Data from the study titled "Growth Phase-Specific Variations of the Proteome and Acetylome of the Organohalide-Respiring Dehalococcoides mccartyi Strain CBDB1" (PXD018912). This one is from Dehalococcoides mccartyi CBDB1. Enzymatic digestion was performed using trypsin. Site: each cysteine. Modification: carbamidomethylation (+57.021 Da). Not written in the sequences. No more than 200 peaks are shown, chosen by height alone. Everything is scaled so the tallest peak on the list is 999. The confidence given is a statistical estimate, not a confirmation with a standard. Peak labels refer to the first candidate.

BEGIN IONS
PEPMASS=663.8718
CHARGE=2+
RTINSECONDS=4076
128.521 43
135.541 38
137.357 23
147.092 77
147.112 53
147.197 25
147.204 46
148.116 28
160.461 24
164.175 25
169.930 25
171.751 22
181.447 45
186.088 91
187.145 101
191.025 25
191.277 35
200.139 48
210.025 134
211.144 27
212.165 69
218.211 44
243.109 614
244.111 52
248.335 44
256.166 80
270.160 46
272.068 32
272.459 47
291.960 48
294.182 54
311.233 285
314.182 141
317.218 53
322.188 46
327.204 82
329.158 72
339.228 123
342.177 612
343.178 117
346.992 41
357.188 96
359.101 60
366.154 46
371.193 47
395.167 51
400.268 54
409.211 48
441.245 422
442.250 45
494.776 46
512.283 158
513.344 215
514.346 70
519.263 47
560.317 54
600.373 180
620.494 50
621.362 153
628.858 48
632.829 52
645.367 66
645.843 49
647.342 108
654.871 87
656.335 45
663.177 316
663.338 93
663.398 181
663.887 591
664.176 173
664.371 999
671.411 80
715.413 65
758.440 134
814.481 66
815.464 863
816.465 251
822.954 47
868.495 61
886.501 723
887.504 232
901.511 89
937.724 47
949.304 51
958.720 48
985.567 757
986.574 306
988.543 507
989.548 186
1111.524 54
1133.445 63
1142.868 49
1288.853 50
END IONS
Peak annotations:
147.112	y1
186.088	b2
243.109	b3
244.111	b3 iso1
256.166	int GVV
314.182	a4
317.218	y3
327.204	y7-H2O++
342.177	b4
343.178	b4 iso1
441.245	b5
442.250	b5 iso1
512.283	b6
513.344	y5
514.346	y5 iso1
600.373	y6
654.871	parent-H2O++
656.335	b8
671.411	y7
758.440	y8
815.464	y9
816.465	y9 iso1
868.495	y10-H2O
886.501	y10
887.504	y10 iso1
985.567	y11
986.574	y11 iso1
Leading candidate: (+43.01)-AAGVVAGSASPVGLK
Match confidence: probable
Formula: C57H99N17O19 | Theoretical neutral mass: 1325.7303 Da | Error: -1.0 ppm | Intensity explained: 50% | Bond coverage: 11 of 14 | Taxon: Dehalococcoides mccartyi | Precursor neutral mass: 1325.729 Da